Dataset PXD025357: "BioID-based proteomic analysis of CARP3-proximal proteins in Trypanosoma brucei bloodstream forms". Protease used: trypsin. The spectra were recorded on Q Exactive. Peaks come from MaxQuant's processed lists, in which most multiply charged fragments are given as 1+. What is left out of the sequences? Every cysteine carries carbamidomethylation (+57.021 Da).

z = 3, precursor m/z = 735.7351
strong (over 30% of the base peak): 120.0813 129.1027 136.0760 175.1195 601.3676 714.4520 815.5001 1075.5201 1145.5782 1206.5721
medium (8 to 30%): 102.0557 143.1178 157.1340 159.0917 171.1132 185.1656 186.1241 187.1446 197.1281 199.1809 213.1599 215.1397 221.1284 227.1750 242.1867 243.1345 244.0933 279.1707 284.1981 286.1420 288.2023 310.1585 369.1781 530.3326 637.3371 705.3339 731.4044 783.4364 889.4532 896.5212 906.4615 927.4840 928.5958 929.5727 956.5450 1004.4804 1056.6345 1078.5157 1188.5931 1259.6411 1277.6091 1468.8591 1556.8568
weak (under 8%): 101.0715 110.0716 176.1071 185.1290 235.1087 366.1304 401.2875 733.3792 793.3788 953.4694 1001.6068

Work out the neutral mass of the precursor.
In daltons, 2204.183, from (m/z − 1.00728) × 3.

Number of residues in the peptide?
It contains 21 residues.

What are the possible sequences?
LELAHNDIGDAGAITLAELLR (0.99)

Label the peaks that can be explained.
[(102.0557, "immonium E"), (110.0716, "immonium H"), (175.1195, "y1+"), (215.1397, "a2+"), (243.1345, "b2+"), (244.0933, "int GDA"), (286.1420, "int DIG"), (288.2023, "y2+"), (401.2875, "y3+"), (530.3326, "y4+"), (601.3676, "y5+"), (714.4520, "y6+"), (793.3788, "b7+"), (815.5001, "y7+"), (889.4532, "b8-NH3+"), (906.4615, "b8+"), (928.5958, "y8+"), (1056.6345, "y10+"), (1078.5157, "b10+"), (1206.5721, "b12+"), (1277.6091, "b13+")]

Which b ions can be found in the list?
b2, b7, b8, b10, b12 and b13.

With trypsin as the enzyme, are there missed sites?
None were missed.

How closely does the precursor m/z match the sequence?
Using the theoretical m/z of 735.7340, one obtains an error of +1.5 ppm.

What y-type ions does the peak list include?
y1, y2, y3, y4, y5, y6, y7, y8 and y10.